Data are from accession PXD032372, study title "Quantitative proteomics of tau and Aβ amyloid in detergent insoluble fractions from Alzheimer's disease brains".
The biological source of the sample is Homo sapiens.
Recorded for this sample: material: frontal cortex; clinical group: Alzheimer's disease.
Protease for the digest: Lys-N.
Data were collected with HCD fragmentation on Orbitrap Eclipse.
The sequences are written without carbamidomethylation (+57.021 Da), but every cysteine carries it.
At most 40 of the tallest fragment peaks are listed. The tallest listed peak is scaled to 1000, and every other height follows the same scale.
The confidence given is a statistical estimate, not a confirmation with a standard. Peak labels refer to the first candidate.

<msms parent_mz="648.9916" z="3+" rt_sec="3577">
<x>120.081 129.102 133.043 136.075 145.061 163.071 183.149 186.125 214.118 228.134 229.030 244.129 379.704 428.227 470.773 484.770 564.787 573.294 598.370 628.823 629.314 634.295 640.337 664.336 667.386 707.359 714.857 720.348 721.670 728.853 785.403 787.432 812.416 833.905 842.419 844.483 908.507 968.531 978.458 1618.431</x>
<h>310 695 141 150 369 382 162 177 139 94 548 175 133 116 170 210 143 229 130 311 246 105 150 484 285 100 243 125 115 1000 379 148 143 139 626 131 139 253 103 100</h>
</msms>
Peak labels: 728.85 is b12 2+, 842.42 is b14 2+, 664.34 is b11 2+, 163.07 is y2, 785.40 is b13 2+, 145.06 is y2-H2O, 628.82 is b10 2+, 968.53 is b8, 484.77 is b8 2+, 186.13 is NV-CO internal, 244.13 is y3-H2O, 564.79 is b9 2+, 133.04 is imm(C(cam)), 833.91 is b14-NH3 2+, 214.12 is NV internal, 379.70 is b6 2+, 598.37 is b5, 720.35 is b12-NH3 2+, 428.23 is b7 2+, 228.13 is LN internal
Peptide: KERAICPLCQAELNVGS, probability 99%
Error: -1.4 ppm; Matched intensity: 56%; Bond coverage: 11 of 16; Residues whose order the peaks leave open: K1-I5, G16-S17